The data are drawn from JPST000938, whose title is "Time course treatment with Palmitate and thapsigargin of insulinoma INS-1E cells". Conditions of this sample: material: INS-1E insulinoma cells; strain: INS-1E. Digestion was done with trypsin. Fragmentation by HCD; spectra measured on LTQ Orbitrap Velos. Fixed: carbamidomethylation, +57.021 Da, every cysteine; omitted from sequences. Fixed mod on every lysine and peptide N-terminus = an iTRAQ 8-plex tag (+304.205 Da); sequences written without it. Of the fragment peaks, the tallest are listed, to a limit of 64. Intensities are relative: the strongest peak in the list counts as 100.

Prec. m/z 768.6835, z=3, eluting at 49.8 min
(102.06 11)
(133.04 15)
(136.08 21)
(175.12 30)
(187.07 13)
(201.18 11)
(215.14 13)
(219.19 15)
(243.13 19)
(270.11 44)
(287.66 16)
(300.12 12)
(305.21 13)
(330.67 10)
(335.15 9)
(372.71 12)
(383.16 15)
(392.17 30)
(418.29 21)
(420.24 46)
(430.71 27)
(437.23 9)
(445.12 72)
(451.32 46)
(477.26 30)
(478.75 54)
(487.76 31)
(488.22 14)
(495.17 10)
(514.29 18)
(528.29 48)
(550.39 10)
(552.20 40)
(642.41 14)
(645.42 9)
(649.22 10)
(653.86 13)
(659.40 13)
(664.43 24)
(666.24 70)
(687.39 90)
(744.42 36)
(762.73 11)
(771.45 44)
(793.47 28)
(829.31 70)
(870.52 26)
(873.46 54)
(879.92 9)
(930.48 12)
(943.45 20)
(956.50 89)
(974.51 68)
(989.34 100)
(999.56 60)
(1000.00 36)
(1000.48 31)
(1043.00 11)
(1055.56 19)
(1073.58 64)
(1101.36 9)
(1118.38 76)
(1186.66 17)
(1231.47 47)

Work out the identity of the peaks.
102.06,imm E
133.04,imm C(cam)
136.08,imm Y
175.12,y1
187.07,int GE
215.14,int LE-CO
243.13,int LE
305.21,cleaved tag
335.15,y2
392.17,y3
420.24,b1
477.26,b2
495.17,y7(2+)
552.20,y4
649.22,y5-NH3
659.40,a4
666.24,y5
687.39,b4
744.42,b5
829.31,y6
873.46,b6
956.50,b7-H2O
974.51,b7
989.34,y7
1055.56,b8-H2O
1073.58,b8
1101.36,y8-NH3
1118.38,y8
1186.66,b9
1231.47,y9

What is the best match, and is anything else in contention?
1) DGPLGETVLECYNCGCR - confident

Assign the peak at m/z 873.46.
m/z 873.46: b6, the first 6 residues (DGPLGE), charge 1+.